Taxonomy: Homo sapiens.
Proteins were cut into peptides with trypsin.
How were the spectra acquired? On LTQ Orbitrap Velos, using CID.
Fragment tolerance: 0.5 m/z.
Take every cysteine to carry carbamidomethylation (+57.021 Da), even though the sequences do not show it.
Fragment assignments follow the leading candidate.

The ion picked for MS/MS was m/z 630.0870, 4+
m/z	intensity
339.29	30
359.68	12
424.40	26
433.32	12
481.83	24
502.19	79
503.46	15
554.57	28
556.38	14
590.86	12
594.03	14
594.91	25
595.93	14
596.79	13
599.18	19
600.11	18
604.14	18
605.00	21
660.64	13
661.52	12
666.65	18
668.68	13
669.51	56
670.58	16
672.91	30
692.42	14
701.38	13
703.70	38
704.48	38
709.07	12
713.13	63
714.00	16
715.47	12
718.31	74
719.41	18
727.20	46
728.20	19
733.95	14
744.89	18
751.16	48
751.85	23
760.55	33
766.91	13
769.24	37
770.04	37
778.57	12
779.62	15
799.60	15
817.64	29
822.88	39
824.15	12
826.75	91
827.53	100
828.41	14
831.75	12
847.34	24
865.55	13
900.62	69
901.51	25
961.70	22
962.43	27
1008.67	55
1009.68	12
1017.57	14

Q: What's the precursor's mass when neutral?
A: It comes to 2516.319 Da, via (m/z − 1.00728) × 4.

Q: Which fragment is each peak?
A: y3 339.29, y7(2+) 433.32, y4 502.19, b10(2+) 554.57, y10(2+) 590.86, b11(2+) 605.00, b12(2+) 669.51, b18(3+) 672.91, b13(2+) 713.13, y6 718.31, y6+i 719.41, b19(3+) 727.20, b14(2+) 769.24, b15(2+) 826.75, y7-18 847.34, y7 865.55, b16(2+) 900.62, y8-18 962.43, b18(2+) 1008.67

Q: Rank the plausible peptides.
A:
* K(+4)AALETVDR(+6)LTESLDFTDYASR(+6) (0.99)

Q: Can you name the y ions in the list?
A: y3, y4, y6, y7 and y10.